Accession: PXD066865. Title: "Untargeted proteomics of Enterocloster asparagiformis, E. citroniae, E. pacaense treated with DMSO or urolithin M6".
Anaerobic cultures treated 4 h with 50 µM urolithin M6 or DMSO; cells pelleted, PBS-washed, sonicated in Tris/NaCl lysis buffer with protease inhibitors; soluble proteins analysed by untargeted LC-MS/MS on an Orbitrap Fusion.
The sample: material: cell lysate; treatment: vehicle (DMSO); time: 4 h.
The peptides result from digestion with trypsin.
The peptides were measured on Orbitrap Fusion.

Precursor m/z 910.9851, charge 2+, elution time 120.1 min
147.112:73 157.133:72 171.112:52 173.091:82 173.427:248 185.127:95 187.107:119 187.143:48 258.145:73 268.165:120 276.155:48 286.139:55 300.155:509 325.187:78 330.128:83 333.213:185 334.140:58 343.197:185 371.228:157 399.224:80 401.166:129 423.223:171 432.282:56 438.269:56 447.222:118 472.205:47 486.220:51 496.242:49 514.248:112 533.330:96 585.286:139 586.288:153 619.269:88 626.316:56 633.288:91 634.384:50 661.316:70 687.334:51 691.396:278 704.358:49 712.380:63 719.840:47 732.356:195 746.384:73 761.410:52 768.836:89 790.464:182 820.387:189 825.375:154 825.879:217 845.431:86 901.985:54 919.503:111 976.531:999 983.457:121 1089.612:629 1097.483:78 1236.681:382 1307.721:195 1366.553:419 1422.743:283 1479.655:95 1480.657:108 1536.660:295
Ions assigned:
| m/z | ion |
|---|---|
| 147.112 | y1 +K |
| 333.213 | y2 +K(+58.01) |
| 432.282 | y3 +V |
| 533.330 | y4 +T |
| 634.384 | y5 +T |
| 691.396 | y6 +G |
| 790.464 | y7 +V |
| 919.503 | y8 +E |
| 976.531 | y9 +G |
| 1089.612 | y10 +L |
| 1236.681 | y11 +F |
| 1307.721 | y12 +A |
| 1422.743 | y13 +D |
| 761.410 | y14(2+) +V |
| 185.127 | b2 +LA |
| 300.155 | b3 +D |
| 399.224 | b4 +V |
| 514.248 | b5 +D |
| 585.286 | b6 +A |
| 732.356 | b7 +F |
| 845.431 | b8 +L |
| 496.242 | b5-H2O |
| 157.133 | a2 |
| 371.228 | a4 |
| 704.358 | a7 |
| 901.985 | precursor-H2O(2+) |
| 171.112 | internal LG |
| 258.145 | internal VGT |
| 286.139 | internal ADV |
| 330.128 | internal DVD |
| 334.140 | internal DAF |
| 401.166 | internal ADVD |
| 447.222 | internal DAFL |
Rank 1: LADVDAFLGEVGTTVK(+58.01)K, 75%; anything else, 25%
Neutral mass: 1819.956 Da